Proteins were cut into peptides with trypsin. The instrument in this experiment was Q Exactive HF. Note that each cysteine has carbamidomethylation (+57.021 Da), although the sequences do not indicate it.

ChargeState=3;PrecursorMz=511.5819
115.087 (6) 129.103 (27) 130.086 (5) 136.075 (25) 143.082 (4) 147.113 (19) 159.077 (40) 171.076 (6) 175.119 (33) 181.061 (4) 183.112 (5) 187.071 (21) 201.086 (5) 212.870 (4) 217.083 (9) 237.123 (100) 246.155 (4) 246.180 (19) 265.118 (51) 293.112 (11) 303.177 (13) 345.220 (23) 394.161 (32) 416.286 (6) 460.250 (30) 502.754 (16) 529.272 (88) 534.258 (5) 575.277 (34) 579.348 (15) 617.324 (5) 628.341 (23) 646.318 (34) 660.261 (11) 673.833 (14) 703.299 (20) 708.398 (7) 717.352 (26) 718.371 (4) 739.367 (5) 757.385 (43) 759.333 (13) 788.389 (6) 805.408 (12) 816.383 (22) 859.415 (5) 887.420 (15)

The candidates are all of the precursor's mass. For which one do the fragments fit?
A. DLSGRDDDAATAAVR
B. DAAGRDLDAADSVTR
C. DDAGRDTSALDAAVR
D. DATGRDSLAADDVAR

Candidate D: DATGRDSLAADDVAR. Matched b and y ions stand at 4 for A, 3 for B, 2 for C and 12 for D.

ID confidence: 0.99
Explained peaks:
175.119 y1
246.155 y2
345.220 y3
460.250 y4
575.277 y5
646.318 y6
717.352 y7
673.833 y13^2
187.071 b2
703.299 b7
816.383 b8
887.420 b9
159.077 a2
788.389 a8